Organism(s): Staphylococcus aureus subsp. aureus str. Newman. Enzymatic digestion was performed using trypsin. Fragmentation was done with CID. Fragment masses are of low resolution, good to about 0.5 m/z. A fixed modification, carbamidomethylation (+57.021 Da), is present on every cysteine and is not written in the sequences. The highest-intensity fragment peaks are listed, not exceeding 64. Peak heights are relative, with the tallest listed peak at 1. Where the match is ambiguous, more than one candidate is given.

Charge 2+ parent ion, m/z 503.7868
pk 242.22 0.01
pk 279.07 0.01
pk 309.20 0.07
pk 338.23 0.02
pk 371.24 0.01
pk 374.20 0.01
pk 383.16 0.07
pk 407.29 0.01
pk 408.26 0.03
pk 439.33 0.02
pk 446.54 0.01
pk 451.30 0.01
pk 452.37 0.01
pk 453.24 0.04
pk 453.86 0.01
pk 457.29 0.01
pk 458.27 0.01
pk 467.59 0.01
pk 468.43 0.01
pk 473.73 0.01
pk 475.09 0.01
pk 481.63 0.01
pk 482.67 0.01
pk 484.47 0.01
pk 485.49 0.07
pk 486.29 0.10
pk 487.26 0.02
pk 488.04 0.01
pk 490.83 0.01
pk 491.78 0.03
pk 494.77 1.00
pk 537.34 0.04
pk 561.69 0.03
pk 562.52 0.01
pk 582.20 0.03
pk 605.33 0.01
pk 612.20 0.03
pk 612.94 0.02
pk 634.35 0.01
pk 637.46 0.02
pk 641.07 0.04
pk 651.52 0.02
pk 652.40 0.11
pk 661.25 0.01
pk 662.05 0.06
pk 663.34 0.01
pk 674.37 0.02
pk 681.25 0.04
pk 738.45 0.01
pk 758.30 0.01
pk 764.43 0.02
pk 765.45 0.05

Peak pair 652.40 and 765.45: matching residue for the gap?
Between the peaks lies a gap of 113.05, matching leucine or isoleucine (L/I), for which the residue mass is 113.08.

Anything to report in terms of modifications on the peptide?
Yes. What should be reported: a heavy SILAC label on K9.

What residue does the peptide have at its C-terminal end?
K, that is, lysine.

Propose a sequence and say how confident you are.
QLLDEVGPK[+8.0142] - confident

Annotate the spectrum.
y3 309.20; y7++ 383.16; y4 408.26; b4-NH3 453.24; parent-H2O++ 494.77; y5 537.34; y6 652.40; y7 765.45

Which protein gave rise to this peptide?
Pyruvate carboxylase (pycA, A0A0H3JRU9), residues 513 to 521.

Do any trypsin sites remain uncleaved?
None were missed.